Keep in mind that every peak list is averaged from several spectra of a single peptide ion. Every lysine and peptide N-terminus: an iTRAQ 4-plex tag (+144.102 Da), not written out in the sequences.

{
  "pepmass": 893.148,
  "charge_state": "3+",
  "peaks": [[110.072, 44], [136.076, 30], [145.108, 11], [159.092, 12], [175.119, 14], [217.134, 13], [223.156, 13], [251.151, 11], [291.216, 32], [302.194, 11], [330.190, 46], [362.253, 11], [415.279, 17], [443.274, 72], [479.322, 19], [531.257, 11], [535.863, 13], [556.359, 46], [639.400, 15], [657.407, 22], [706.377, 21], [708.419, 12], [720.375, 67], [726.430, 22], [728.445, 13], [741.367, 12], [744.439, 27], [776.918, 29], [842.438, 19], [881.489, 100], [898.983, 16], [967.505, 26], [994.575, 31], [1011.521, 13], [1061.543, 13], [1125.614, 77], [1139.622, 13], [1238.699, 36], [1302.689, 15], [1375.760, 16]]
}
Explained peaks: y1 (175.119) | y7 (881.489) | y8 (994.575) | y9 (1125.614) | y10 (1238.699) | y11 (1375.760) | y17(2+) (967.505) | y19(2+) (1061.543) | b3 (330.190) | b4 (443.274) | b5 (556.359) | b6 (657.407) | b7 (744.439) | b12 (1139.622) | b13 (1302.689) | b14(2+) (720.375) | b15(2+) (776.918) | b16(2+) (842.438) | b17(2+) (898.983) | b6-H2O (639.400) | b7-H2O (726.430) | a3 (302.194) | a4 (415.279) | internal-HI-CO (223.156) | internal-HI (251.151) | Imm-H (110.072) | Imm-Y (136.076) | intact tag (145.108)
Call: GGALLTSPSGPGYHIMLPFITTFR, 99%
PTMs: only the fixed ones; Molecular formula: C122[13C]3H193N30[15N]O32S; Cleavages seen: 12 of 23

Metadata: The analysed material came from Plasmodium falciparum. The experiment used HCD for fragmentation.